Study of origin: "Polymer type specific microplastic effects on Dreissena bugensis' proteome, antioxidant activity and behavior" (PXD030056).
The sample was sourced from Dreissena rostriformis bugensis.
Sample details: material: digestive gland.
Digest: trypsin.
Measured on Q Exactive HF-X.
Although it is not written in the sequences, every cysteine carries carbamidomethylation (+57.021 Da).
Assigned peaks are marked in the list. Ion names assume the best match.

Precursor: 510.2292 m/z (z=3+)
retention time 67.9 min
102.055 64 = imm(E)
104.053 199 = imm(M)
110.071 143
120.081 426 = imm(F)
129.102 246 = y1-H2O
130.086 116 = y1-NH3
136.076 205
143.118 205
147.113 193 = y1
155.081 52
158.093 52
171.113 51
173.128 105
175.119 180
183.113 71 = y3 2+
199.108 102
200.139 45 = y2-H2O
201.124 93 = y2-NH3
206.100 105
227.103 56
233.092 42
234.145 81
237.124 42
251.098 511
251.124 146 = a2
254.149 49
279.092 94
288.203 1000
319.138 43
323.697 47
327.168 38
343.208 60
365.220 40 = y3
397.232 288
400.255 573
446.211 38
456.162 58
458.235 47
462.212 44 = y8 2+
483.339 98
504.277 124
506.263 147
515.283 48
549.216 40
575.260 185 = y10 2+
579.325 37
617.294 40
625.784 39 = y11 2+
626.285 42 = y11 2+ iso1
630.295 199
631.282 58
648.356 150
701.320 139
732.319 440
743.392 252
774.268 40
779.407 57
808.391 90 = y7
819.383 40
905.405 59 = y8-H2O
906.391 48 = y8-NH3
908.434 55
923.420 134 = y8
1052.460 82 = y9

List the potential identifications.
MFTPEN(+0.98)GDRDFAK
Confidence: 99%
Could also be: nothing close

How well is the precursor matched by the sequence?
A theoretical m/z of 510.2294 puts the error at -0.4 ppm.

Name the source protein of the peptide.
Uncharacterized protein (DPMN_184266, A0A9D4I679, Dreissena polymorpha), residues 3062 to 3074; it is shared, with other genes numbering 1.

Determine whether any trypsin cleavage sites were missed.
Yes: after R9 (1 in all).

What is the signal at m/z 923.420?
Assignment for m/z 923.420: y8, i.e. the last 8 residues (NGDRDFAK), charge 1+.